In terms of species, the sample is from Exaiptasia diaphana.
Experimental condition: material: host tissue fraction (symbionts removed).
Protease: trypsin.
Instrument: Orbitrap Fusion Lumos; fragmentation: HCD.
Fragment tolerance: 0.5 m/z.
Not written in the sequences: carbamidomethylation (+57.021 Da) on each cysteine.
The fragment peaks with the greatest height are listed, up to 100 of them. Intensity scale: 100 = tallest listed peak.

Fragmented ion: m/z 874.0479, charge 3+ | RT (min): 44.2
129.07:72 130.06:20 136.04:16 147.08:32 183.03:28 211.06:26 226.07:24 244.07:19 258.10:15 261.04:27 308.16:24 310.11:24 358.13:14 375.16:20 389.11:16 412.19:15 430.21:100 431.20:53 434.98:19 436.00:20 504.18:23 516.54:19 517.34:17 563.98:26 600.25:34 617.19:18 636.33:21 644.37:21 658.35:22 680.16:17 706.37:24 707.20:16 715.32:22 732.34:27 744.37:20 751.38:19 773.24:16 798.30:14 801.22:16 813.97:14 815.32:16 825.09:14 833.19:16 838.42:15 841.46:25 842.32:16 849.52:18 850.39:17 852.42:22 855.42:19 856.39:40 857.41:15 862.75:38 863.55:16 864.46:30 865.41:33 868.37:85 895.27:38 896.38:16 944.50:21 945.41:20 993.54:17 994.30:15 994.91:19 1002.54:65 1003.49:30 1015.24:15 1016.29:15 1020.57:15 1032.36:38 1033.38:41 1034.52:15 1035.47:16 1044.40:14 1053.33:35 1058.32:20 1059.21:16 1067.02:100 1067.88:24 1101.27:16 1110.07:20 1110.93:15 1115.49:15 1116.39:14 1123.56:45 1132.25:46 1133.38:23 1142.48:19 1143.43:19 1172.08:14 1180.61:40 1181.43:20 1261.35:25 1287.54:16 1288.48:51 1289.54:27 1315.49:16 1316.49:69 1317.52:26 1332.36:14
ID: [Gln->pyro-Glu]-QYNDANTRADEAQQHYDEINNK (confidence 0.99)
Modifications: cyclisation to pyroglutamate on the N-terminus | Molecular formula: C108H158N34O43 | Precursor error: -0.1 ppm | Cleavages seen: 13 of 21 | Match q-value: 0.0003 | From protein: Tropomyosin (A0A913Y901) | Position in protein: 105-126 | Organism: Exaiptasia diaphana | Residues the ladder does not order: Q1-N3, A5-D10
Peak annotations:
y1-H2O+ 129.07
imm. Y 136.04
y1+ 147.08
y2+ 261.04
y3+ 375.16
b3+ 389.11
b4+ 504.18
y5+ 617.19
y11++ 680.16
y6+ 732.34
prec-H2O+++ 868.37
y7+ 895.27
y7+ M+1 896.38
b17++ 1002.54
y8+ 1032.36
b18++ 1067.02
b19++ 1123.56
b10+ 1132.25
b10+ M+1 1133.38
b20++ 1180.61
b11+ 1261.35
y10+ 1288.48
y10+ M+1 1289.54
b12+ 1332.36